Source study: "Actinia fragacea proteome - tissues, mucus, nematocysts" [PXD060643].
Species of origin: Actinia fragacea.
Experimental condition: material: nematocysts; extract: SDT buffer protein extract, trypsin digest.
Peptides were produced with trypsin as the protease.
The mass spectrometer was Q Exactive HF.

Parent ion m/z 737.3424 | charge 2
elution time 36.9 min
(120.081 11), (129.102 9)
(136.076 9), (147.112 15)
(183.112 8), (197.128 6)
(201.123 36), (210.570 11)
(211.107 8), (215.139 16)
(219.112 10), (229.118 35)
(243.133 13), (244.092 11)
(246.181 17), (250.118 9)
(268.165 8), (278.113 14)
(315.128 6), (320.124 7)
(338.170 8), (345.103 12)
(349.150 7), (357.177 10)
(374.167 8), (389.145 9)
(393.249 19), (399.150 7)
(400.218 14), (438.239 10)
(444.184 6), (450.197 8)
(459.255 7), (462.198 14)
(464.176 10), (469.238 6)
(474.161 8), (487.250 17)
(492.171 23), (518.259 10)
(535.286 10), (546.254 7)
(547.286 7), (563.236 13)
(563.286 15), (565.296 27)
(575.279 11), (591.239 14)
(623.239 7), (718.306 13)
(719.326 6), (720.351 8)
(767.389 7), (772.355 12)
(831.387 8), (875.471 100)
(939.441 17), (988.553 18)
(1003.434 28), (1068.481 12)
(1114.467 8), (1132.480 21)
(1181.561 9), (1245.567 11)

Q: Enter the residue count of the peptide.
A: The peptide is 13 residues long.

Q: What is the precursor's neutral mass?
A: 1472.670 Da, obtained as 2 × (m/z − 1.00728).

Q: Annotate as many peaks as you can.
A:
* 129.102 = y1-H2O
* 136.076 = imm(Y)
* 147.112 = y1
* 201.123 = a2
* 211.107 = b2-H2O
* 229.118 = b2
* 718.306 = y6
* 767.389 = y7-CH4SO
* 831.387 = y7
* 939.441 = y9-CH4SO
* 1003.434 = y9
* 1068.481 = y10-CH4SO
* 1114.467 = y10-H2O
* 1132.480 = y10
* 1181.561 = y11-CH4SO
* 1245.567 = y11

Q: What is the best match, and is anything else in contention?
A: EVIEGDLSSM(+15.99)SYK (high, 99%)

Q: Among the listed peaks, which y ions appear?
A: y1, y6, y7, y9, y10 and y11.

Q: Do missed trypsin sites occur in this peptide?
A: It has none.

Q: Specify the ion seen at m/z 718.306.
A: The identity of the m/z 718.306 peak is y6: the last 6 residues (SSMSYK), charge 1+.